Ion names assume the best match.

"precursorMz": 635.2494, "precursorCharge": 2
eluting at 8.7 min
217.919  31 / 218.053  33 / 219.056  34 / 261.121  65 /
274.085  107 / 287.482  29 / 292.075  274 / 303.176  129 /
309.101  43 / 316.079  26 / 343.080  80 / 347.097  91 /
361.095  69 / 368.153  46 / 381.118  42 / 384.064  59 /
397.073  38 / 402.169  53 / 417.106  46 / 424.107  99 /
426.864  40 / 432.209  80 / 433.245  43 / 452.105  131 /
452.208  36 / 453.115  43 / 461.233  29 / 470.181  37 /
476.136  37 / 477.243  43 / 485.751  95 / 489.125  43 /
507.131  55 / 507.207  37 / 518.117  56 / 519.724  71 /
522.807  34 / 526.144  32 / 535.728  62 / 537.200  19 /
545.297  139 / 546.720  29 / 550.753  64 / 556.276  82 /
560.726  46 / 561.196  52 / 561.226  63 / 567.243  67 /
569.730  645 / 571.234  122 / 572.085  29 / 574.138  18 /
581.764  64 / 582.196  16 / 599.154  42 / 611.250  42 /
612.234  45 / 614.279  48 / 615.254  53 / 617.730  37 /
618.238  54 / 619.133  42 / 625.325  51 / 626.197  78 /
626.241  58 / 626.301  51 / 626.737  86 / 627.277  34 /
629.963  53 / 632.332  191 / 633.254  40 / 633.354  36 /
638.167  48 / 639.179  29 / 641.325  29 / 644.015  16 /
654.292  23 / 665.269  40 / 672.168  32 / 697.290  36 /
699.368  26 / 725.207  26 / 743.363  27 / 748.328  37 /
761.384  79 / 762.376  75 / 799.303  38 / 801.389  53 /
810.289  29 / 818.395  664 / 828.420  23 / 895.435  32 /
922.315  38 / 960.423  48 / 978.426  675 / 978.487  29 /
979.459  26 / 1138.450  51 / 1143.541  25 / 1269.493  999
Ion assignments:
m/z 1269.493: p
m/z 978.426: y8
m/z 818.395: y7
m/z 569.730: y9^2+
m/z 292.075: b2
m/z 632.332: y5
m/z 545.297: y4
m/z 452.105: b3
m/z 303.176: y2
m/z 424.107: a3
m/z 347.097: int(C(+57.02)GE)
m/z 626.737: p-NH3^2+
m/z 432.209: y3
m/z 761.384: y6
m/z 561.226: y9-NH3^2+
m/z 626.241: p-H2O^2+
m/z 507.131: int(C(+57.02)C(+57.02)GE)
m/z 1138.450: y9
m/z 638.167: b5
m/z 960.423: y8-H2O
m/z 560.726: y9-H2O^2+
m/z 743.363: y6-H2O
m/z 725.207: b6
Leading candidate: MC(+57.02)C(+57.02)GESLEQR
Match probability: 99%
Mods: carbamidomethylation on C2 and carbamidomethylation on C3 | Calculated mass: 1268.4948 Da | Intensity explained: 58% | Backbone bonds with an ion: 8 of 9 | Neutral mass: 1268.484 Da | Order taken from the database: Q9-R10

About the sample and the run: enzyme=trypsin.